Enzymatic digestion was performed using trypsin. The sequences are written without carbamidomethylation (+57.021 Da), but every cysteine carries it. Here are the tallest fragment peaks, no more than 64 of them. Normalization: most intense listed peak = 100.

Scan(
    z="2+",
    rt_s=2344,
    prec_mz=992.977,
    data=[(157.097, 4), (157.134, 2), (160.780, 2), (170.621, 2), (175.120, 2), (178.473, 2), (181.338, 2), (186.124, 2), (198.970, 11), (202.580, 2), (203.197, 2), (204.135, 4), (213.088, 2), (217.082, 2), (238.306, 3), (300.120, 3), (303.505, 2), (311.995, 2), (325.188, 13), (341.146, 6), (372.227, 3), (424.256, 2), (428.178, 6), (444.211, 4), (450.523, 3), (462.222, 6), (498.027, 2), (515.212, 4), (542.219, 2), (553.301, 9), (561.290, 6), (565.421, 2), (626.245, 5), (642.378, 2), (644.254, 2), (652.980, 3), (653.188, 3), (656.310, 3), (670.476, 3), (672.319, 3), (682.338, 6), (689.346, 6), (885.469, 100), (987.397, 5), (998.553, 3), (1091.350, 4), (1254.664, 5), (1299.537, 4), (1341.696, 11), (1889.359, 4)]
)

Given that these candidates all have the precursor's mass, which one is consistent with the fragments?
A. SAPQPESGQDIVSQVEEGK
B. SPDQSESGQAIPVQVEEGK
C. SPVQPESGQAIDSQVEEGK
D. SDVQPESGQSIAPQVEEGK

B. Matched b and y ion counts: 4 for A, 13 for B, 4 for C and 4 for D.

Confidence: almost certain
Assigned peaks: {"a2": 157.097, "y2-H2O": 186.124, "y2": 204.135, "int. PD": 213.088, "int. SE": 217.082, "b3": 300.120, "int. PVQ": 325.188, "int. PDQ": 341.146, "int. PVQV": 424.256, "b4": 428.178, "y4-H2O": 444.211, "y4": 462.222, "b5": 515.212, "int. PVQVE": 553.301, "y5": 561.290, "b6-H2O": 626.245, "b6": 644.254, "y6-NH3": 672.319, "int. PVQVEE": 682.338, "y6": 689.346, "y8": 885.469, "b10": 987.397, "y9": 998.553, "y12": 1254.664, "y13": 1341.696}